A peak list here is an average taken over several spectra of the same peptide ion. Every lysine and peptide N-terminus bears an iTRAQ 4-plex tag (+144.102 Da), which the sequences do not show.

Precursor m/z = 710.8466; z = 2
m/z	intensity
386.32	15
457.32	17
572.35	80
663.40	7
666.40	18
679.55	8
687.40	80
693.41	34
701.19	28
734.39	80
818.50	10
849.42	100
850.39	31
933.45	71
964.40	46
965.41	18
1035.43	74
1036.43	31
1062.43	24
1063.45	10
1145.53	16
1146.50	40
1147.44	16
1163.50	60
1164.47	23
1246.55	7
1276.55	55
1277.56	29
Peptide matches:
1) LQADDMDELAR 0.99
Mods: only the fixed ones
Elemental formula: C55[13C]3H97N16[15N]O22S
Bond coverage: 9 of 10
Order not shown by the fragments: L9-A10
Identified fragments:
- y6, 734.39
- y7 +D, 849.42
- y8 +D, 964.40
- y9 +A, 1035.43
- y10 +Q, 1163.50
- b2 +LQ, 386.32
- b3 +A, 457.32
- b4 +D, 572.35
- b5 +D, 687.40
- b6 +M, 818.50
- b7 +D, 933.45
- b8 +E, 1062.43
- b10 +LA, 1246.55
- y10-H2O, 1145.53
- y10-NH3, 1146.50
- y7 isotope, 850.39
- y8 isotope, 965.41
- y9 isotope, 1036.43
- b8 isotope, 1063.45
- y10-NH3 isotope, 1147.44
- y10 isotope, 1164.47

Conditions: This sample is of Arabidopsis thaliana origin. These are CID spectra. Fragment tolerance: 0.5 m/z.